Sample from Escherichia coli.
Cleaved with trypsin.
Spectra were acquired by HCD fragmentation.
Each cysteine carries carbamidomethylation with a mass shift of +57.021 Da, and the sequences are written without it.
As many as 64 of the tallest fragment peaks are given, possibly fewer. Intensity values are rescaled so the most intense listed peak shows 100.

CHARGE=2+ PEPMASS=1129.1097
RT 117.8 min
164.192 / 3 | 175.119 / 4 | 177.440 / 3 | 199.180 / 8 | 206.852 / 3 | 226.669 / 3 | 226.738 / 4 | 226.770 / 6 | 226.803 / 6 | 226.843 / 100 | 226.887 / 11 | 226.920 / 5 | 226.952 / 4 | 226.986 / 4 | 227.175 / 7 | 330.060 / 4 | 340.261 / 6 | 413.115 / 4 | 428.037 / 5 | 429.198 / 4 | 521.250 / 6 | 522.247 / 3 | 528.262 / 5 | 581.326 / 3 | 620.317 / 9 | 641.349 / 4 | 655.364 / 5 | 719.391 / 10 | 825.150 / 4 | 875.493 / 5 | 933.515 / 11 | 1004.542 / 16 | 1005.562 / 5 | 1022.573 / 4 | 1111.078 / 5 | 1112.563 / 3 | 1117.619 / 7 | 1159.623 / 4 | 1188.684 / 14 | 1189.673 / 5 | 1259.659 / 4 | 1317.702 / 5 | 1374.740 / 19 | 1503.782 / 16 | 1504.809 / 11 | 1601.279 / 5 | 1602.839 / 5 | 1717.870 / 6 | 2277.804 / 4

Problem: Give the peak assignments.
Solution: y1 = 175.119; a2 = 199.180; b2 = 227.175; b3 = 340.261; internal-IAED = 429.198; y4 = 521.250; y5 = 620.317; b6 = 655.364; y6 = 719.391; y8 = 933.515; y9 = 1004.542; y10 = 1117.619; y11 = 1188.684; y12 = 1317.702; y13 = 1374.740; y14 = 1503.782; y15 = 1602.839; y16 = 1717.870

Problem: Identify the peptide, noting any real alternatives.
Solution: LIIAEDVEGEALATLVVNTMR (0.99)

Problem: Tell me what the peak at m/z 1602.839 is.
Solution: The ion y15 accounts for m/z 1602.839: the last 15 residues (VEGEALATLVVNTMR), charge 1+.

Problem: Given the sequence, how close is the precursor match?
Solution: Error +0.6 ppm vs. calculated m/z 1129.1090.

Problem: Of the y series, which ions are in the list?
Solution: y1, y4, y5, y6, y8, y9, y10, y11, y12, y13, y14, y15 and y16.

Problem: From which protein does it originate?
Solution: Chaperonin GroEL (groEL, P0A6F7), residues 248 to 268.